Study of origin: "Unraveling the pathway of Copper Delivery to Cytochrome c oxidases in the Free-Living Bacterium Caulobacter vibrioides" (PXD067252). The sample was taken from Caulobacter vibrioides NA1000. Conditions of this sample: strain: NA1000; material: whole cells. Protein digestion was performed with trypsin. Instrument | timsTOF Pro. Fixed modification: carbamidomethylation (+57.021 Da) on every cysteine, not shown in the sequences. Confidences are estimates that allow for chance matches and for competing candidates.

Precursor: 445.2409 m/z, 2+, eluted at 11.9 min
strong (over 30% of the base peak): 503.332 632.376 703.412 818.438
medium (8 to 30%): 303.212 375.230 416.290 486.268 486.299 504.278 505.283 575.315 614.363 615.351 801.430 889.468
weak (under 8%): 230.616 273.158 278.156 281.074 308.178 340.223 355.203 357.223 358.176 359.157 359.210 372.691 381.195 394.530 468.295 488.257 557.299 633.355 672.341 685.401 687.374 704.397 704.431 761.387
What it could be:
* ADAESLRK (0.99)
Monoisotopic mass: 888.4665 Da | Matched intensity: 64% | Bond coverage: 5 of 7 | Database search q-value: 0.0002 | Taxon: Caulobacter vibrioides | Neutral mass: 888.467 Da
Explained peaks:
- 303.212: y2
- 503.332: y4
- 632.376: y5
- 703.412: y6
- 818.438: y7
- 486.299: y4-NH3
- 614.363: y5-H2O
- 615.351: y5-NH3
- 308.178: y5-NH3²⁺
- 685.401: y6-H2O
- 357.223: int SLR
- 486.268: int ESLR